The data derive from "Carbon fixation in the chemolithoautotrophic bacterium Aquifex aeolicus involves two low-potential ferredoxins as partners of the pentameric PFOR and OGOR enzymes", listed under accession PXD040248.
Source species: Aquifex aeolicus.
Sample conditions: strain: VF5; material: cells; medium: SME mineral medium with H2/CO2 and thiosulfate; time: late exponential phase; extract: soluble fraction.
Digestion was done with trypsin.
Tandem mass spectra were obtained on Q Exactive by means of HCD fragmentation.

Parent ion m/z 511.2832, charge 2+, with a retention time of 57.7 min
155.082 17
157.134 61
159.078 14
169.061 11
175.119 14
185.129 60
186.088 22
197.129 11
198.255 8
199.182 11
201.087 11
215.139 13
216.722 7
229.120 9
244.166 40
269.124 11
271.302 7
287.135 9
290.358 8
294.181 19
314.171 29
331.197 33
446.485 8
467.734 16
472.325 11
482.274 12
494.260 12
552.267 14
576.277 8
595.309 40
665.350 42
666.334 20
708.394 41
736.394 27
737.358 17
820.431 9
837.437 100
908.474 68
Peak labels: 244.166 -> y2 +PK, 331.197 -> y3 +S, 494.260 -> y4 +Y, 595.309 -> y5 +T, 708.394 -> y6 +I, 837.437 -> y7 +E, 908.474 -> y8 +A, 185.129 -> b2 +IA, 314.171 -> b3 +E, 157.134 -> a2, 197.129 -> internal-IT-H2O, 201.087 -> internal-AE, 215.139 -> internal-IT
Likeliest peptide: IAEITYSPK (near certain, 99%)
Mods: none
Calculated mass: 1020.5492 Da
Explained intensity: 59%
Cleavages seen: 7 of 8
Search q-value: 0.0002
Protein: Heterodisulfide reductase subunit A (hdrA, O66715)
Position in protein: 237-245
Organism: Aquifex aeolicus
Observed mass: 1020.552 Da